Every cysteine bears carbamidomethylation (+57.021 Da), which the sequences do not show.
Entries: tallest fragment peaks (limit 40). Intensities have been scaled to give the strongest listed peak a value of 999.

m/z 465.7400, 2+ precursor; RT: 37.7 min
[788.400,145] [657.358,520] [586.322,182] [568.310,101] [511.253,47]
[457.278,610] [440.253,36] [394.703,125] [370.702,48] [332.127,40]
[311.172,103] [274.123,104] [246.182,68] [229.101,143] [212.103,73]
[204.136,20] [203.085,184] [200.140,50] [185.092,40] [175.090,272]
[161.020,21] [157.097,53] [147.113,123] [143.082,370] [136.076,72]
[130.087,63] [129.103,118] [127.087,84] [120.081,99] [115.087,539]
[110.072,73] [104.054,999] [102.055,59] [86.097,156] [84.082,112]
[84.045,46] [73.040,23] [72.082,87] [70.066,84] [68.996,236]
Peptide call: AAMAEPNVK
Probability correct: 0.99
Chemical formula: C39H67N11O13S; Calculated mass: 929.4641 Da; Mass error: +1.5 ppm; Intensity explained: 82%; Backbone bonds with an ion: 6 of 8; Protein: Squalene monooxygenase (Sqle, P52019); Order not shown by the fragments: P6-N7
Fragment assignments:
| m/z | ion |
|---|---|
| 104.05 | imm(M) |
| 457.28 | y4 |
| 115.09 | a2 |
| 657.36 | y6 |
| 143.08 | b2 |
| 175.09 | AM-CO internal |
| 203.09 | AM internal |
| 586.32 | y5 |
| 788.40 | y7 |
| 394.70 | y7²⁺ |
| 147.11 | y1 |
| 129.10 | y1-H2O |
| 84.08 | imm(K-NH3) |
| 274.12 | b3 |
| 311.17 | PNV internal |
| 568.31 | y5-H2O |
| 72.08 | imm(V) |
| 70.07 | imm(P) |
| 212.10 | PN internal |
| 246.18 | y2 |
| 130.09 | y1-NH3 |
| 102.06 | imm(E) |
| 84.05 | imm(E-H2O) |
| 332.13 | MAE internal |
| 440.25 | y4-NH3 |

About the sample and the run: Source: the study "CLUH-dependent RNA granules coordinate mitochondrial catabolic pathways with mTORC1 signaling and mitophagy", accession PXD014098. Sample origin: Mus musculus. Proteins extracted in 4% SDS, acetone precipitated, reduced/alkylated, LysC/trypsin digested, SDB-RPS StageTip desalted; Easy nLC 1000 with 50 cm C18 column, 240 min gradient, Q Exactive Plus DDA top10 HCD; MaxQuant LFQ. Sample details: material: primary hepatocytes; genotype: liver-specific Cluh knockout. Proteolysis: trypsin. The fragments were produced by HCD.